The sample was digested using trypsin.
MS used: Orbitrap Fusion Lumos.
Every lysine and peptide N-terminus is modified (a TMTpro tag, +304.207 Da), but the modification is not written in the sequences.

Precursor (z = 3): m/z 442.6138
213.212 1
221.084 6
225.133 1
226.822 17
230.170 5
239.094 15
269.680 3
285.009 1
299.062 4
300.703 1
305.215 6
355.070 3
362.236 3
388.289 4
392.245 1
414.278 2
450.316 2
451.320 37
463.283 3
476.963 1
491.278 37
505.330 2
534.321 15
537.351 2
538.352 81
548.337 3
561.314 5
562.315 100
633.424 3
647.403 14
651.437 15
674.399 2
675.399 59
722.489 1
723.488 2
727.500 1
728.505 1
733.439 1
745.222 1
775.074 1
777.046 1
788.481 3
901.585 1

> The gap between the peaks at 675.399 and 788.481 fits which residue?
Peak-to-peak difference 113.082; matches leucine or isoleucine (L/I), residue mass 113.084.

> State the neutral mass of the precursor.
1324.820 Da, where the mass equals 3 times (m/z − 1.00728).

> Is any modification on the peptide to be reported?
No, nothing to report.

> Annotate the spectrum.
269.680 y2++, 305.215 tag ion, 362.236 b1+, 451.320 y1+, 463.283 a2+, 491.278 b2+, 534.321 a3+, 538.352 y2+, 562.315 b3+, 633.424 y3-H2O+, 647.403 a4+, 651.437 y3+, 675.399 b4+, 788.481 b5+

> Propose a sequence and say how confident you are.
GEALLSK
Probability correct: 98%

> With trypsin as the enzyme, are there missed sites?
None present.

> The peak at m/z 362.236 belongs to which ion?
That peak, m/z 362.236, is b1+: the first residue (G), charge 1+.

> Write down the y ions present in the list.
y1, y2 and y3.

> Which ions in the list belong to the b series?
b1, b2, b3, b4 and b5.